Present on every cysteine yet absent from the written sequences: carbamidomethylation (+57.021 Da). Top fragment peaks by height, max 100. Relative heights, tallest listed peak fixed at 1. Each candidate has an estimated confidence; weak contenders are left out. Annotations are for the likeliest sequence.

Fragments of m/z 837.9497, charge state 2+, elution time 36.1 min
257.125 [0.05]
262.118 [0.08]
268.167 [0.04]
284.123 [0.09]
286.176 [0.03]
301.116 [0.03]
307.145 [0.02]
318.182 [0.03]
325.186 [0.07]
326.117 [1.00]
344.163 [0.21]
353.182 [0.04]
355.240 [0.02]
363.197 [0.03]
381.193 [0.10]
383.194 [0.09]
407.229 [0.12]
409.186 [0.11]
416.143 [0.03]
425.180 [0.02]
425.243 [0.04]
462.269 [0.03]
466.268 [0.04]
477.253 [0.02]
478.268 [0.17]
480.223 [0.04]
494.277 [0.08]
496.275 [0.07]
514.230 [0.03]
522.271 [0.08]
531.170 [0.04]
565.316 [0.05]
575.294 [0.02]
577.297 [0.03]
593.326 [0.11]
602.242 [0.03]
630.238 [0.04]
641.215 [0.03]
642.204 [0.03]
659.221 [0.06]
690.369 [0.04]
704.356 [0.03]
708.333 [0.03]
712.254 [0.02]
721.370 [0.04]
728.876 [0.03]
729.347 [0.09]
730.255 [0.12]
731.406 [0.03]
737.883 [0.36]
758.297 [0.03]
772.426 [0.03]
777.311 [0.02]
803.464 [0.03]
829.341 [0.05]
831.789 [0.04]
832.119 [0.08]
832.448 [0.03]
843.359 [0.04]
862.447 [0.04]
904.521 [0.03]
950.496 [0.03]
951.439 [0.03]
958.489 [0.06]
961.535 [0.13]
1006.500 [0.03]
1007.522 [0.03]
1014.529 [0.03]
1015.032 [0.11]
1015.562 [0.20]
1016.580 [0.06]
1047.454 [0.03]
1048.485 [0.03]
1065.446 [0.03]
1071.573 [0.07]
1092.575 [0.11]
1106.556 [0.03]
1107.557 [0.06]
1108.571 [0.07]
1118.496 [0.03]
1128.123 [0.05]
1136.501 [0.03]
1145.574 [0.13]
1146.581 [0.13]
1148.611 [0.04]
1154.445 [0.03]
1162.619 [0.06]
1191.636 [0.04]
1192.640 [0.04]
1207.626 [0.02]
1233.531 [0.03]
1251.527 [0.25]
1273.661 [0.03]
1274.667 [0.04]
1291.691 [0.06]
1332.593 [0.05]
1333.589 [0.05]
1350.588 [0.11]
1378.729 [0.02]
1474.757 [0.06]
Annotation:
y3+: 363.197
y4+: 462.269
y5+: 577.297
y7+: 803.464
y8+: 904.521
y9+: 961.535
y10+: 1092.575
y11+: 1191.636
y14+: 1474.757
y14++: 737.883
y14-H2O++: 728.876
y11+ isotope: 1192.640
Candidate: TVPGEVMGTLLDVTSR (probable, 90%)
Mods: none
Mass error: +11.4 ppm
Cleavages seen: 9 of 15
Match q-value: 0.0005
From protein: histidine kinase (MXAN_0612, Q1DEP3)
Position in protein: 143-158
Specificity: one end was not made by the enzyme

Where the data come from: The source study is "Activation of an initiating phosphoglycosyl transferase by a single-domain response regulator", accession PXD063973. The sample was prepared from Myxococcus xanthus DK 1622. Conditions of this sample: strain: DK1622 background; material: cells. Proteins were subjected to digestion with trypsin. How were the spectra acquired? On Orbitrap Exploris 480, using HCD.